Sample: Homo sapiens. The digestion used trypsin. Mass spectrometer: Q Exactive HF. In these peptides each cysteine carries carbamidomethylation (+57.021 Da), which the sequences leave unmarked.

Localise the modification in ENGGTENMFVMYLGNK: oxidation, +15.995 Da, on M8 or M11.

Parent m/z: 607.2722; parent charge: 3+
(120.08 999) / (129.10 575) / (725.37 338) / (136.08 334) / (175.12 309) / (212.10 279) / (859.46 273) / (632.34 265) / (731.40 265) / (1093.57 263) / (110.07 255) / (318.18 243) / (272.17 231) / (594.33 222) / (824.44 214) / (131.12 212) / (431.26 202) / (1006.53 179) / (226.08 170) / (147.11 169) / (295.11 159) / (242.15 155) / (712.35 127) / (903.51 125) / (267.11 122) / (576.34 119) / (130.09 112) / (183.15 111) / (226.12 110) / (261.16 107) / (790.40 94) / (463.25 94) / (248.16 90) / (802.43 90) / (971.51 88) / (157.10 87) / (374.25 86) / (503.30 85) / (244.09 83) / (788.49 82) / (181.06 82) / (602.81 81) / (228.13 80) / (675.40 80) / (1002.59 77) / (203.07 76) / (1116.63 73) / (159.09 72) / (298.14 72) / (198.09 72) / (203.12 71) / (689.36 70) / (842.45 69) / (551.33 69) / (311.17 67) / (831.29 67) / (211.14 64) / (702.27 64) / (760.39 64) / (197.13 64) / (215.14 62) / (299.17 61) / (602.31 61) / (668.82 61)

The modification is on M8: ENGGTENM[Oxidation]FVMYLGNK. The fragment evidence, y6 at 725.37, y7 at 824.44 and y8 at 971.51, agrees with M8 but not with M11.

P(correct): 99%
Marked peaks:
147.11: y1
261.16: y2
318.18: y3
431.26: y4
594.33: y5
725.37: y6
824.44: y7
971.51: y8
244.09: b2
702.27: b7
129.10: y1-18
130.09: y1-17
226.08: b2-18
831.29: b8-18
120.08: imm. F
136.08: imm. Y